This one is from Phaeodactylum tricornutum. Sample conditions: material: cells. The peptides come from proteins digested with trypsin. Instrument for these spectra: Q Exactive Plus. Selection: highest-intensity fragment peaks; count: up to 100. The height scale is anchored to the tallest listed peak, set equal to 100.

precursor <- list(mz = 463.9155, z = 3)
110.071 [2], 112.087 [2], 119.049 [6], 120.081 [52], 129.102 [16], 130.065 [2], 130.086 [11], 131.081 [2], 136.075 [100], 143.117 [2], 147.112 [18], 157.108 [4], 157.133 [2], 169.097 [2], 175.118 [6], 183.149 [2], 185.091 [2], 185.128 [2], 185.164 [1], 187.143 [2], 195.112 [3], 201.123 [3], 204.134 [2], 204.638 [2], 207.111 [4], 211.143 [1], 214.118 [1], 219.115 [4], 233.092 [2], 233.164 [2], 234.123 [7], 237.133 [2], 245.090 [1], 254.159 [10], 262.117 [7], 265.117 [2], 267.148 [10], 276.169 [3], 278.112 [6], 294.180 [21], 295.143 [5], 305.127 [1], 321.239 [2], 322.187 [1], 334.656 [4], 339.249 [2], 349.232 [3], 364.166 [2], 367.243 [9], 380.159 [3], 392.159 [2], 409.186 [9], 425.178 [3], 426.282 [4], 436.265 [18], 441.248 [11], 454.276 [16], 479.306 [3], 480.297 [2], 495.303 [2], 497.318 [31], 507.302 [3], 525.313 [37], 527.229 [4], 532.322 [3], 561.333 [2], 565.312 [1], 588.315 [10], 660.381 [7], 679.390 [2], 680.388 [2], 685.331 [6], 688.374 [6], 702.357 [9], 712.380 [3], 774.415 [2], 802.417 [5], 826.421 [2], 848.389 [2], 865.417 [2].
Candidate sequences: {"RPLSAYNFFFK": "very strong"}
Modifications: none | Elemental formula: C69H96N16O15 | Calculated monoisotopic mass: 1388.7241 Da | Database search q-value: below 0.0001
Fragment annotation: 136.075 -> Y immonium, 120.081 -> F immonium, 525.313 -> b5, 497.318 -> a5, 294.180 -> y2, 436.265 -> b4-H2O, 147.112 -> y1, 454.276 -> b4, 129.102 -> y1-H2O, 441.248 -> y3, 130.086 -> y1-NH3, 254.159 -> b2, 267.148 -> internal-FF-CO, 588.315 -> y4, 702.357 -> y5, 367.243 -> b3, 409.186 -> internal-NFF, 660.381 -> a6, 262.117 -> internal-NF, 234.123 -> internal-NF-CO, 175.118 -> b3-H2O^2+, 278.112 -> internal-YN, 688.374 -> b6, 685.331 -> y5-NH3, 295.143 -> internal-FF, 802.417 -> b7, 426.282 -> a4, 507.302 -> b5-H2O, 276.169 -> y2-H2O, 425.178 -> internal-YNF, 201.123 -> internal-LS, 349.232 -> b3-H2O, 865.417 -> y6, 112.087 -> R-NH3 immonium, 237.133 -> b2-NH3, 848.389 -> y6-NH3, 339.249 -> a3, 183.149 -> internal-PL-CO, 211.143 -> internal-PL